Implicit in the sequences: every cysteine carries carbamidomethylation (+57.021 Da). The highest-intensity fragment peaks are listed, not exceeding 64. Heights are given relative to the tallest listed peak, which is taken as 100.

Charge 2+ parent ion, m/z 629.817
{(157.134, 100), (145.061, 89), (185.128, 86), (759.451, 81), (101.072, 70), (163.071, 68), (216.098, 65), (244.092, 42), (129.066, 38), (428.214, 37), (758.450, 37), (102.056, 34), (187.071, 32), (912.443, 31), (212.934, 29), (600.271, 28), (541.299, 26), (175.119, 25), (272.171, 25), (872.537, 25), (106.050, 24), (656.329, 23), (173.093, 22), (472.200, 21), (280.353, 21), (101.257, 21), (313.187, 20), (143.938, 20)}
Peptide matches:
  AIQDLDQQLAGS - 0.99
Mods: none | Formula: C52H87N15O21 | Monoisotopic mass: 1257.6201 Da | Intensity explained: 63% | Bonds covered: 8 of 11 | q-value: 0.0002 | Precursor neutral mass: 1257.619 Da
Annotation: 101.07 = immonium Q; 106.05 = y1; 129.07 = int(AG); 145.06 = y2-H2O; 157.13 = a2; 163.07 = y2; 185.13 = b2; 216.10 = y3-H2O; 244.09 = int(QD); 313.19 = b3; 428.21 = b4; 541.30 = b5; 656.33 = b6; 912.44 = b8

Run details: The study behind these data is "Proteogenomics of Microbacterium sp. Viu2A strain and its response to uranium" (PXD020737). The sample comes from Microbacterium sp. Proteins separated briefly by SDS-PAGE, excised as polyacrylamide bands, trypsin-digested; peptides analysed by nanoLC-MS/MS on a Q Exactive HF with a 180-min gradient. Conditions of this sample: strain: Viu2A. Protein digestion was performed with trypsin. Instrument: Q Exactive HF.